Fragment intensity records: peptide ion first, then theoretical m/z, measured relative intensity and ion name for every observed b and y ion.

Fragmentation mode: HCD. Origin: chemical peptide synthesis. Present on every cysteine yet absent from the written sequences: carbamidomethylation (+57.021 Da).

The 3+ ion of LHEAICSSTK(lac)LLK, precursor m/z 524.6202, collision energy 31
147.11	613	y1
226.12	85	b4(2+)
251.15	454	b2
260.20	319	y2
282.66	63	b5(2+)
287.20	30	y4(2+)
337.73	23	y5(2+)
362.68	17	b6(2+)
373.28	185	y3
380.19	340	b3
381.24	51	y6(2+)
424.76	31	y7(2+)
451.23	999	b4
504.77	69	y8(2+)
564.31	838	b5
573.40	240	y4
674.44	472	y5
724.34	5	b6
761.48	356	y6
848.51	713	y7
1008.54	9	y8

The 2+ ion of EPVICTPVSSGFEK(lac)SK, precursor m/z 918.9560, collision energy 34
147.11	321	y1
227.10	351	b2
326.17	312	b3
434.26	213	y3
563.30	152	y4
767.39	187	y6
845.90	206	b15(2+)
854.43	194	y7
941.46	493	y8
1137.58	999	y10
1238.63	401	y11

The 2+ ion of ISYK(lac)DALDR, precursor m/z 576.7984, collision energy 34
175.12	620	y1
201.12	249	b2
290.15	69	y2
364.19	76	b3
395.21	94	y6(2+)
403.23	110	y3
474.27	408	y4
476.74	201	y7(2+)
589.29	993	y5
789.41	850	y6
952.47	714	y7
1039.51	999	y8

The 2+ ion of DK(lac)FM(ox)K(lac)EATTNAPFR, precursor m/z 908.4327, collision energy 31
175.12	561	y1
316.15	999	b2
322.19	97	y2
419.24	579	y3
463.22	595	b3
490.28	206	y4
603.81	54	y10(2+)
604.32	233	y5
610.25	185	b4
705.37	240	y6
806.42	336	y7
850.92	42	y13(2+)
877.45	704	y8
939.41	66	b6
1006.50	730	y9
1206.61	513	y10
1212.55	8	b9
1326.59	15	b10
1353.65	186	y11
1397.63	27	b11
1500.72	123	y12

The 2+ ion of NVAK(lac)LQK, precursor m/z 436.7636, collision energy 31
147.11	180	y1
214.12	237	b2
275.17	121	y2
294.69	6	y4(2+)
299.68	3	b5(2+)
330.21	22	y5(2+)
363.71	5	b6(2+)
379.74	19	y6(2+)
388.26	139	y3
485.27	21	b4
588.37	176	y4
598.36	18	b5
659.41	999	y5
726.41	4	b6
758.48	35	y6

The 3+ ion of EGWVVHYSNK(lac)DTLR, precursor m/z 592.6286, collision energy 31
175.12	676	y1
195.13	19	y3(2+)
252.64	7	y4(2+)
288.20	220	y2
352.70	227	y5(2+)
373.15	66	b3
389.25	638	y3
409.72	21	y6(2+)
472.22	30	b4
504.28	999	y4
534.77	38	y8(2+)
603.30	996	y9(2+)
636.80	38	b10(2+)
652.83	497	y10(2+)
702.37	419	y11(2+)
704.39	301	y5
708.35	75	b6
795.41	239	y12(2+)
818.44	218	y6
823.92	10	y13(2+)
871.41	50	b7
905.47	456	y7
1068.53	650	y8
1072.48	176	b9
1205.59	80	y9

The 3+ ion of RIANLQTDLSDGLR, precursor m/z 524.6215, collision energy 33
175.12	265	y1
270.19	53	b2
284.68	95	b5(2+)
288.20	31	y2
330.69	17	y6(2+)
341.23	103	b3
345.22	513	y3
348.71	19	b6(2+)
399.24	23	b7(2+)
455.27	999	b4
460.25	184	y4
547.28	608	y5
568.36	399	b5
660.37	441	y6
696.42	254	b6
775.39	330	y7
797.46	24	b7
876.44	519	y8
912.49	222	b8
1004.50	29	y9

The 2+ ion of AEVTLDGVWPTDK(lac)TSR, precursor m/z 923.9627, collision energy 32
175.12	85	y1
201.09	450	b2
262.15	44	y2
300.16	166	b3
363.20	40	y3
401.20	171	b4
514.29	41	b5
531.76	22	y8(2+)
563.31	201	y4
629.31	31	b6
678.34	31	y5
686.34	93	b7
723.86	10	y12(2+)
779.39	20	y6
785.40	66	b8
876.44	999	y7
971.48	38	b9
1062.52	695	y8
1161.59	96	y9
1218.61	294	y10
1333.64	284	y11
1446.72	54	y12
1547.77	69	y13
1585.77	2	b14

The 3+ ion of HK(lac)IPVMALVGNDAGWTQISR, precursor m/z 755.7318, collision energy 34
175.12	217	y1
262.15	173	y2
324.20	130	b5(2+)
338.18	224	b2
375.24	99	y3
389.72	105	b6(2+)
425.24	315	b7(2+)
451.27	333	b3
481.78	34	b8(2+)
503.29	121	y4
604.34	400	y5
647.39	343	b5
674.36	32	b12(2+)
778.43	364	b6
790.42	133	y6
847.44	508	y7
849.47	999	b7
918.48	509	y8
962.55	429	b8
1033.51	136	y9
1061.62	61	b9
1118.64	38	b10
1147.55	226	y10
1204.57	807	y11
1303.64	192	y12

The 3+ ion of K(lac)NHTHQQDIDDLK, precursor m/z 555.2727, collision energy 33
147.11	565	y1
260.20	999	y2
315.17	147	b2
345.67	80	b5(2+)
375.22	163	y3
409.70	216	b6(2+)
452.23	120	b3
473.73	150	b7(2+)
490.25	150	y4
531.24	854	b8(2+)
553.27	67	b4
556.27	61	y9(2+)
587.78	92	b9(2+)
603.33	138	y5
606.80	49	y10(2+)
645.30	181	b10(2+)
675.33	95	y11(2+)
690.33	268	b5
702.81	480	b11(2+)
718.36	177	y6
732.35	71	y12(2+)
818.39	122	b6
846.42	100	y7
946.45	47	b7
974.48	65	y8
1061.48	63	b8
1111.54	43	y9
1212.59	29	y10
1404.61	40	b11

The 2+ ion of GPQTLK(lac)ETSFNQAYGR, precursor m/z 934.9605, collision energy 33
155.08	143	b2
175.12	140	y1
232.14	162	y2
283.14	161	b3
384.19	188	b4
395.20	155	y3
466.24	144	y4
497.27	86	b5
594.30	87	y5
697.39	31	b6
708.34	131	y6
826.43	20	b7
855.41	206	y7
942.44	362	y8
1043.49	629	y9
1172.53	854	y10
1372.65	999	y11
1485.73	362	y12
1586.78	299	y13
1714.84	40	y14